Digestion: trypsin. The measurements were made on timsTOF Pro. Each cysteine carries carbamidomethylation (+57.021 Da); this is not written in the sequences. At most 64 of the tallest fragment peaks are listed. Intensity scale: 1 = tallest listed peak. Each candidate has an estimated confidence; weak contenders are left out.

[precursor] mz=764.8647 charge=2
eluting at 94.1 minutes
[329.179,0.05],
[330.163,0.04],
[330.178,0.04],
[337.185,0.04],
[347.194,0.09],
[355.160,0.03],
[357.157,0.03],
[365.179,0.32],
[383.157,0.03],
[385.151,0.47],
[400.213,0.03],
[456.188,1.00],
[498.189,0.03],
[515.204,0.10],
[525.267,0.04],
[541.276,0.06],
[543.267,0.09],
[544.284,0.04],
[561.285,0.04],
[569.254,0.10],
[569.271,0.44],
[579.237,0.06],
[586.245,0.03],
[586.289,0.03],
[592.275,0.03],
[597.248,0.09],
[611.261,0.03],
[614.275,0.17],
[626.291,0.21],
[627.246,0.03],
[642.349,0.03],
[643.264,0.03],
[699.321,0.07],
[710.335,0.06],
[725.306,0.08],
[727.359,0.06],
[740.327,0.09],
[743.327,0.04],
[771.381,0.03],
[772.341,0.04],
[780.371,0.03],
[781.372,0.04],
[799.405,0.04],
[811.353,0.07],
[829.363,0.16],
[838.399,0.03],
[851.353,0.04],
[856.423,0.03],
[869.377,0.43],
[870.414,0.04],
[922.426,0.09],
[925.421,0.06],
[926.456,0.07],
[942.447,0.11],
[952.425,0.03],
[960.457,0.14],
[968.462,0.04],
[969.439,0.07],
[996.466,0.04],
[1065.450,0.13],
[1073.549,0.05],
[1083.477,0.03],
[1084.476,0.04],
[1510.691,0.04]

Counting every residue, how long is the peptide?
Residue count: 14.

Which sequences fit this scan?
[-17.0265]-QLCALGNEVDVQSL (prob. 99%)

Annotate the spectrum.
329.179 is y3-H2O, 330.163 is y3-NH3, 347.194 is y3, 357.157 is a3, 385.151 is b3, 456.188 is b4, 541.276 is a5, 543.267 is y5-H2O, 561.285 is y5, 569.271 is b5, 626.291 is b6, 642.349 is y6-H2O, 740.327 is b7, 771.381 is y7-H2O, 851.353 is b8-H2O, 869.377 is b8, 942.447 is y9-H2O, 960.457 is y9, 1065.450 is b10-H2O, 1073.549 is y10, 1083.477 is b10, 1084.476 is b10 isotope